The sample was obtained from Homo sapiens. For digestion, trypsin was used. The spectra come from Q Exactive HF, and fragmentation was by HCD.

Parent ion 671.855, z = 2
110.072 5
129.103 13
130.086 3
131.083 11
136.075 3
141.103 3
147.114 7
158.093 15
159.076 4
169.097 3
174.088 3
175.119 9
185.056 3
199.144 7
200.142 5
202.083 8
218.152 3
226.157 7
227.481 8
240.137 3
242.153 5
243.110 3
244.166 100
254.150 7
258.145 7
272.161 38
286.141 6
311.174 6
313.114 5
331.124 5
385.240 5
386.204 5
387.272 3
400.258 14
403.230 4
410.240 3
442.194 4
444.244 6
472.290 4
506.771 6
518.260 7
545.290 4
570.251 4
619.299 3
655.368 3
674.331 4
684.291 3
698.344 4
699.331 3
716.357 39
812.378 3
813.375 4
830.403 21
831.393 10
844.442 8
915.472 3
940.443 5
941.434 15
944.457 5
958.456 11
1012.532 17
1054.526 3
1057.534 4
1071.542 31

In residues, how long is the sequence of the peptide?
It has 11 residues.

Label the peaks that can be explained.
ion	m/z
y1-H2O	129.103
y1-NH3	130.086
a1	131.083
y1	147.114
b1	159.076
int(QN)	243.110
a2	244.166
b2-H2O	254.150
y2-NH3	258.145
b2	272.161
b3	385.240
y3-NH3	386.204
y3	403.230
int(PTDQ)	442.194
y4	518.260
int(PTDQQ)	570.251
y5	619.299
y6-H2O	698.344
y6-NH3	699.331
y6	716.357
y7-H2O	812.378
y7-NH3	813.375
y7	830.403
y8-H2O	940.443
y8-NH3	941.434
y8	958.456
y9-NH3	1054.526
y9	1071.542

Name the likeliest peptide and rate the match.
1) [Carbamidomethyl]-TIIQNPTDQQK (confidence 85%)